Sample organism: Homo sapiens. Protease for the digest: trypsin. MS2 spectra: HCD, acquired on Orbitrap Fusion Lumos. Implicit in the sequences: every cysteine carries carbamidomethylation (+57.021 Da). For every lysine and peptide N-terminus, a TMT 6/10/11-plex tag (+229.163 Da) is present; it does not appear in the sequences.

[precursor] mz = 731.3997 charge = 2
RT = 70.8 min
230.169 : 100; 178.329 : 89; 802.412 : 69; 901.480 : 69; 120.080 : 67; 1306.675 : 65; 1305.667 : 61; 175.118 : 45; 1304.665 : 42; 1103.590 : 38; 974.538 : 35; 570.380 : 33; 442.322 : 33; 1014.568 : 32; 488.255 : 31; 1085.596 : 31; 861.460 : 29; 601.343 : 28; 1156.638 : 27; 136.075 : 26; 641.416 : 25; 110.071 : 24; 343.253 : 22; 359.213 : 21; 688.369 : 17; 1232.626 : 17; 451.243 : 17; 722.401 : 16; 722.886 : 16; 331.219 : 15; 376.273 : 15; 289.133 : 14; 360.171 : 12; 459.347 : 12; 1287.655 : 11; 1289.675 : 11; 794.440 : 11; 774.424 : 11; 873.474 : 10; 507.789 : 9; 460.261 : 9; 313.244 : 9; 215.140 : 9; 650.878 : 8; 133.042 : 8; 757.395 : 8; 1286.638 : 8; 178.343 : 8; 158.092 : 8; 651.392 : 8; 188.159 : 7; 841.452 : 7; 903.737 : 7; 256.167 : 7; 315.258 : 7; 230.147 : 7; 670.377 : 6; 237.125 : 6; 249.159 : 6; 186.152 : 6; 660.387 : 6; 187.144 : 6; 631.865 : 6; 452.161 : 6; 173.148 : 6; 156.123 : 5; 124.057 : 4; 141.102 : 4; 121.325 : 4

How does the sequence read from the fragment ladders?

The precursor sits at m/z 731.3997 with charge 2+, so the neutral mass is 1460.785 Da.

y series, reading in from the C-terminus, initial value water plus a proton (19.018):
y1 175.118: +156.100 = R
y 660.387: +485.269 = a gap of unknown composition
y 774.424: +114.037 = N
y 861.460: +87.036 = S
y 974.538: +113.078 = L/I
y 1103.590: +129.052 = E
From the final y ion to the whole peptide (MH+): 358.20 = E with the terminal +229.16

b ladder (N-terminus first), start = proton (1.007):
b1 359.213: +358.206 = E with the terminal +229.16
b2 488.255: +129.042 = E
b3 601.343: +113.088 = L/I
b4 688.369: +87.026 = S
b5 802.412: +114.043 = N
b6 901.480: +99.068 = V
b7 1014.568: +113.088 = L/I
b8 1085.596: +71.028 = A
b9 1156.638: +71.042 = A
Step from the final b ion to the whole peptide (MH+ - H2O): 287.14 = perhaps M + R, or T + W (order unknown)

From b 1156.638, y 175.118 and the neutral mass: 131.04 = M

Calculated mass 1460.786 Da; matched peptide EELSNVLAAMR. Note that the steps do not separate L from I.

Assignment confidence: 99%
Assigned peaks:
y1-NH3 158.092
y1 175.118
whole tag 230.169
internal-LAA 256.167
y2-NH3 289.133
a1 331.219
b1 359.213
y3-NH3 360.171
a2 460.261
b2 488.255
b3 601.343
y6 660.387
b4 688.369
prec-H2O^2 722.401
prec-NH3^2 722.886
y7-NH3 757.395
y7 774.424
b5 802.412
y8 861.460
b6 901.480
y9 974.538
b7 1014.568
b8 1085.596
y10 1103.590
b9 1156.638